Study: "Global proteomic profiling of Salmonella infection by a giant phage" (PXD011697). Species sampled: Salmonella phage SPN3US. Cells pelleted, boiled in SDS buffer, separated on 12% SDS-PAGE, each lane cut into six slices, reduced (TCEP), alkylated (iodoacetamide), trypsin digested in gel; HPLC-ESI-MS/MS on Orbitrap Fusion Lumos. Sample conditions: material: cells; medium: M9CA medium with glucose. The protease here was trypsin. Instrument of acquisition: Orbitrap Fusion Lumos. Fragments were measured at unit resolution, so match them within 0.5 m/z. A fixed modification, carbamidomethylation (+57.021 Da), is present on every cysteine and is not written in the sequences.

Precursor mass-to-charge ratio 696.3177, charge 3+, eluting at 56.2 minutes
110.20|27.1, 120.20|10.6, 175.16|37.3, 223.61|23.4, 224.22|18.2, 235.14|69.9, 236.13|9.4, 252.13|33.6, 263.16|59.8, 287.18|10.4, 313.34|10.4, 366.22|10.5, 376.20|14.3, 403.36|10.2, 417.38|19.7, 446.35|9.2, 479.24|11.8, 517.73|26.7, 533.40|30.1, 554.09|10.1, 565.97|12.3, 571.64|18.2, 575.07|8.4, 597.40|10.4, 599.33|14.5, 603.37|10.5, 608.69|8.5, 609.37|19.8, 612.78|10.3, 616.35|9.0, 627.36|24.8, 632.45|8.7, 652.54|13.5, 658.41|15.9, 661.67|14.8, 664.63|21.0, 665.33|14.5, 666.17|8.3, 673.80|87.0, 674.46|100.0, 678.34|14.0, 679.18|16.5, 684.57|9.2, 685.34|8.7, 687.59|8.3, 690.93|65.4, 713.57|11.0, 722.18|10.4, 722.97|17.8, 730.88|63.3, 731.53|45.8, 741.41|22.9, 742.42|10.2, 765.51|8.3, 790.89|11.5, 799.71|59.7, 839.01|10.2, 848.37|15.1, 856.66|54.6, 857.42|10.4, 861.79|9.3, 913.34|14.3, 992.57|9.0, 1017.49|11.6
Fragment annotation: 175.16 y1 +R, 446.35 y3 +RD, 632.45 y5 +AD, 517.73 y8++ +PSW[Dioxidation], 575.07 y9++ +N, 673.80 y11++ +PT, 730.88 y12++ +N, 799.71 y13++ +H, 533.40 y13+++, 856.66 y14++ +N, 571.64 y14+++, 913.34 y15++ +L, 263.16 b2 +DF, 376.20 b3 +L, 627.36 b5 +NH, 741.41 b6 +N, 235.14 a2, 609.37 b5-H2O or y15+++, 110.20 immonium H, 120.20 immonium F, 742.42 b6 13C
Peptide: DFLNHNPTNPSW[Dioxidation]ADRDR
Confidence in the match: 0.85
Not ruled out: something unlisted (0.15)
Monoisotopic mass: 2085.9253 Da
Precursor mass error: +2.9 ppm
Order not shown by the fragments: D1-F2, P7-T8, P10-W12, A13-D14, R15-D16